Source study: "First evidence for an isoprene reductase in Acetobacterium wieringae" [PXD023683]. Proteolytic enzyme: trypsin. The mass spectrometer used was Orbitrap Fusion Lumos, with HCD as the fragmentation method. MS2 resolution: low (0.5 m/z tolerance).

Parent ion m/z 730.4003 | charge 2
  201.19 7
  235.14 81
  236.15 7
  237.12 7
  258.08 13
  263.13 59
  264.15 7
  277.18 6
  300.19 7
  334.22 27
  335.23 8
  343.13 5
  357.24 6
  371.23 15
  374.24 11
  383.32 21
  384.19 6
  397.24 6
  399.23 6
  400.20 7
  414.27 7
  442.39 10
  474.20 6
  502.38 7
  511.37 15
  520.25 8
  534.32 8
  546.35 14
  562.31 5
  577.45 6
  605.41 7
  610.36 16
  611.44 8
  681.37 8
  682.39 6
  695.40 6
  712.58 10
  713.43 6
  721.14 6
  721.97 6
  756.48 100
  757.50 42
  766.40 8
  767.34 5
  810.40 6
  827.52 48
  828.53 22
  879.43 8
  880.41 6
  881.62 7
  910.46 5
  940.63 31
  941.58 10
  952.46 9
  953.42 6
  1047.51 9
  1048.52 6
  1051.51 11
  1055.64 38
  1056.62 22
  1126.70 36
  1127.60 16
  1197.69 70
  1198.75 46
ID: YVAADLAPLYHVK - very high
Modifications: none
Precursor neutral mass: 1458.786 Da
Order not shown by the fragments: Y1-V2, P8-L9, H11-K13
Fragment ions: y6 756.48, a2 235.14, y11 1197.69, b2 263.13, y7 827.52, y11 isotope 1198.75, y6 isotope 757.50, y9 1055.64, y10 1126.70, y8 940.63, b3 334.22, y7 isotope 828.53, y9 isotope 1056.62, y3 383.32, y10 isotope 1127.60, y4 546.35, y8 isotope 941.58, b5 520.25, a6 605.41, b5-H2O 502.38, y7++ 414.27, y7-NH3 810.40, y3 isotope 384.19